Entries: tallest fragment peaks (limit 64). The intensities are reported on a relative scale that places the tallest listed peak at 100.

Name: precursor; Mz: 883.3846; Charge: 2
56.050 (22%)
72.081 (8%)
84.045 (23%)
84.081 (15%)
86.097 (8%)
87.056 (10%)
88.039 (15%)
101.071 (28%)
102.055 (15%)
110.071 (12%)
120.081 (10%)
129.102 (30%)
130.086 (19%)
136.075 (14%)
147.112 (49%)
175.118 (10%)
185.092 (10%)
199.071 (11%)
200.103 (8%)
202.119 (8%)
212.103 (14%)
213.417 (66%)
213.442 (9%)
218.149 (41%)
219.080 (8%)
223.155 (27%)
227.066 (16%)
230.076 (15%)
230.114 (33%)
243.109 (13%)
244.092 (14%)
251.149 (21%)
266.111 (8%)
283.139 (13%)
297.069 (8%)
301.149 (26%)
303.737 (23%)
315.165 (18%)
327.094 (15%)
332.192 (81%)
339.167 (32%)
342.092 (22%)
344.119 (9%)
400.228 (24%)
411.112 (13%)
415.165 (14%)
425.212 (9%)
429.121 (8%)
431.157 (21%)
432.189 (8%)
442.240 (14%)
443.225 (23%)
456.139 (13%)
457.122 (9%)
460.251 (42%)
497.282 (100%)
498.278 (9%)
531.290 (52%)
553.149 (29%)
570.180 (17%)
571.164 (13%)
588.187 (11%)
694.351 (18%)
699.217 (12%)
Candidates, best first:
  EDDNNQLDQYAQNAK - confident, 99%
Calculated monoisotopic mass: 1764.7551 Da
Error: -0.2 ppm
Explained intensity: 48%
Cleavages seen: 7 of 14
Protein's organism: Fructobacillus tropaeoli
Order taken from the database: E1-N5, Q6-Q9
Annotated peaks:
- y1, 147.112
- y2, 218.149
- y3, 332.192
- y4, 460.251
- y5, 531.290
- y6, 694.351
- b5, 588.187
- y1-H2O, 129.102
- y1-NH3, 130.086
- y3-NH3, 315.165
- y4-H2O, 442.240
- y4-NH3, 443.225
- b2-H2O, 227.066
- b3-H2O, 342.092
- b4-H2O, 456.139
- b4-NH3, 457.122
- b5-H2O, 570.180
- b5-NH3, 571.164
- b6-NH3, 699.217
- a1, 102.055
- int(DNN), 344.119
- immonium E-H2O, 84.045
- immonium K-NH3, 84.081
- immonium L/I, 86.097
- immonium N, 87.056
- immonium D, 88.039
- immonium Q, 101.071
- immonium Y, 136.075
Another precursor seems to contribute: QTAMVYGQM[Oxidation]NEPPGAR, 2+, precursor 883.40. Ions: y1 175.118, b2 230.114, b3 301.149, y4 400.228, b4 432.189, y5 497.282

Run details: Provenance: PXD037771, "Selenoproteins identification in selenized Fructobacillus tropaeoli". Sample organism: Fructobacillus tropaeoli. Sample conditions: strain: CRL 2034; material: cell-free extract; medium: MRSf; time: 24 h growth; extract: size-exclusion chromatography selenium peak fraction, trypsin digest. The proteins had been digested by trypsin. Fragmentation by HCD; spectra measured on Q Exactive HF.